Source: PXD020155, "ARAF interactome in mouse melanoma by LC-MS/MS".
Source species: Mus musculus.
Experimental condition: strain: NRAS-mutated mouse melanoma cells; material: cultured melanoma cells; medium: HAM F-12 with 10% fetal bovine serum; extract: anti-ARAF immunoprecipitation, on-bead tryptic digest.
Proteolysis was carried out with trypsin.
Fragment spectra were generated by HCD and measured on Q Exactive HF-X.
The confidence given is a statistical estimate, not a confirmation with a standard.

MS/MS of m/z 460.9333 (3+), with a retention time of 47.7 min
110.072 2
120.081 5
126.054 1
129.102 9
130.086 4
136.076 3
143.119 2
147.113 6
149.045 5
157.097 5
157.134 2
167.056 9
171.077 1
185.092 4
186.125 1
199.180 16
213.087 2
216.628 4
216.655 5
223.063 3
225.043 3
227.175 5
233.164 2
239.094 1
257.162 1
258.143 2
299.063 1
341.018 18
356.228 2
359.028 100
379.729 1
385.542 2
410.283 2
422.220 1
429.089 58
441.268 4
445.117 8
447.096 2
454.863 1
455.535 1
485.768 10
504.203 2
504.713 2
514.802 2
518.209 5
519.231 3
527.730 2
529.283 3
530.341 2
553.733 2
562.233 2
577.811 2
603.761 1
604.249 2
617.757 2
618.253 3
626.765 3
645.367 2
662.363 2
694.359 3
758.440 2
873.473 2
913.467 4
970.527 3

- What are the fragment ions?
  147.113  y1 +K
530.341  y4 +NRI
645.367  y5 +D
379.729  y6^2 +L
873.473  y7 +D
970.527  y8 +P
485.768  y8^2
529.283  y9^2 +S
577.811  y10^2 +P
385.542  y10^3
227.175  b2 +IL
129.102  y1-H2O
130.086  y1-NH3
257.162  y4-NH3^2
199.180  a2

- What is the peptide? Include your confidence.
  {"ILPSPDLDNRIK": "99%"}